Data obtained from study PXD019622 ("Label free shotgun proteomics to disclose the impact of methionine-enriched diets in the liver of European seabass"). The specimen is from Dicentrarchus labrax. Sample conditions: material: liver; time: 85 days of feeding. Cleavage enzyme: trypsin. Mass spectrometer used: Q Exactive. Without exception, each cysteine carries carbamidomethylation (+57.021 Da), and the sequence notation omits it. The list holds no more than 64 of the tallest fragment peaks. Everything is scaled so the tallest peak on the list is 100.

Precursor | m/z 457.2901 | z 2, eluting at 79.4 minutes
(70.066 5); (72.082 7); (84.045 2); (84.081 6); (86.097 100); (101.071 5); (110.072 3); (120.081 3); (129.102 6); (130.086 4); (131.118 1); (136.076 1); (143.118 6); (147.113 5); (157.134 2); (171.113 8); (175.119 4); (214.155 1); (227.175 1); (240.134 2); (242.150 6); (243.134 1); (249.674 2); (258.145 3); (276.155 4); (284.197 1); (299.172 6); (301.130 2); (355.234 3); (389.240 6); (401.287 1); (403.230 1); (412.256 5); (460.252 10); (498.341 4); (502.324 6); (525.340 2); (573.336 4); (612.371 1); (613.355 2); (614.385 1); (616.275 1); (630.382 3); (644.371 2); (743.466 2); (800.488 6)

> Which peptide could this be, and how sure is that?
LGLQILEK (prob. 99%)

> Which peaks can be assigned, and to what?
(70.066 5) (?); (72.082 7) (?); (84.045 2) (Imm-E-H2O); (84.081 6) (Imm-K-NH3); (86.097 100) (Imm-L/I); (101.071 5) (Imm-Q); (110.072 3) (?); (120.081 3) (?); (129.102 6) (y1-H2O); (130.086 4) (y1-NH3); (131.118 1) (?); (136.076 1) (?); (143.118 6) (a2); (147.113 5) (y1); (157.134 2) (?); (171.113 8) (b2); (175.119 4) (?); (214.155 1) (int. LQ-CO); (227.175 1) (int. IL); (240.134 2) (?); (242.150 6) (int. LQ); (243.134 1) (int. LE); (249.674 2) (?); (258.145 3) (y2-H2O); (276.155 4) (y2); (284.197 1) (b3); (299.172 6) (int. GLQ); (301.130 2) (?); (355.234 3) (int. LQI); (389.240 6) (y3); (401.287 1) (?); (403.230 1) (?); (412.256 5) (b4); (460.252 10) (?); (498.341 4) (?); (502.324 6) (y4); (525.340 2) (b5); (573.336 4) (?); (612.371 1) (y5-H2O); (613.355 2) (y5-NH3); (614.385 1) (?); (616.275 1) (?); (630.382 3) (y5); (644.371 2) (?); (743.466 2) (y6); (800.488 6) (y7)